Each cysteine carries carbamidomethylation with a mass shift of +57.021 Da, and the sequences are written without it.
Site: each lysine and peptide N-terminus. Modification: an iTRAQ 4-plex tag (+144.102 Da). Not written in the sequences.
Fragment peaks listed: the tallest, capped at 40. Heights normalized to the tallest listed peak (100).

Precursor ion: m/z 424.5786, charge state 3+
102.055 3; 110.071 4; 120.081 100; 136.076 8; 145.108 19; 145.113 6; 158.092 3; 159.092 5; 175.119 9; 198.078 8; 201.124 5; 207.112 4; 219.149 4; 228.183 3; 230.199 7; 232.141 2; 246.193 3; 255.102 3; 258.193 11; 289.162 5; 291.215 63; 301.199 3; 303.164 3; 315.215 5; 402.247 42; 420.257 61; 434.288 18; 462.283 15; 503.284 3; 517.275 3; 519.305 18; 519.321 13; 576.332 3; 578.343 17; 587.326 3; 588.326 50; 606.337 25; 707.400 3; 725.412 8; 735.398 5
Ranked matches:
  IGFGSFVEK | 98%
Precursor error: -2.0 ppm | Share of listed intensity explained: 82% | Bonds covered: 8 of 8 | Measured neutral mass: 1270.714 Da
Fragment assignments: {"immonium F": 120.08, "y1+": 291.22, "y2+": 420.26, "b5-H2O+": 588.33, "y2-H2O+": 402.25, "b5+": 606.34, "whole tag": 145.11, "b4+": 519.31, "a3+": 434.29, "a5+": 578.34, "b3+": 462.28, "y3+": 519.32, "b1+": 258.19, "a1+": 230.20, "b2+": 315.22, "b6-H2O+": 735.40, "immonium E": 102.06}

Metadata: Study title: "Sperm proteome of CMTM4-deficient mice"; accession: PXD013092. This sample is of Mus musculus origin. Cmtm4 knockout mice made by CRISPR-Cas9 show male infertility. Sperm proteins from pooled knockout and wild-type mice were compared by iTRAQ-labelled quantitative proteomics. Sample conditions: material: sperm; itraq mix: Cmtm4 knockout and wild type. Proteins were digested with trypsin. Analysis was carried out on Q Exactive.